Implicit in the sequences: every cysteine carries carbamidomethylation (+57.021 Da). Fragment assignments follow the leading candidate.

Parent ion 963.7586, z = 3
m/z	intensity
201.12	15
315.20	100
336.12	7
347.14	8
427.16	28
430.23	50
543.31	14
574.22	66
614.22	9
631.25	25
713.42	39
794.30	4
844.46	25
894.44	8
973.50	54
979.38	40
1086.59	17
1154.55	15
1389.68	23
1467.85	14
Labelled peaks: 315.20 is y3, 574.22 is b6, 973.50 is y9, 430.23 is y4, 979.38 is b10, 713.42 is y7, 427.16 is b5, 844.46 is y8, 631.25 is b7, 1389.68 is y13, 1086.59 is y10, 201.12 is y2-NH3, 543.31 is y5, 614.22 is b7-NH3, 336.12 is int. YGD, 794.30 is b8
Suggested sequence: [-17.0265]-QGSGNFGYNAATGEYGDMIEMGILDPAK (90%)
Bond coverage: 13 of 27
Organism: Pseudomonas putida

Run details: Sample from Pseudomonas putida KT2440. The sample: strain: PaW85 (KT2440 isogenic); material: whole cells; genotype: wild type; medium: M9 glucose + casamino acids; time: mid-log phase. Cleaved with trypsin. Run on LTQ Orbitrap XL.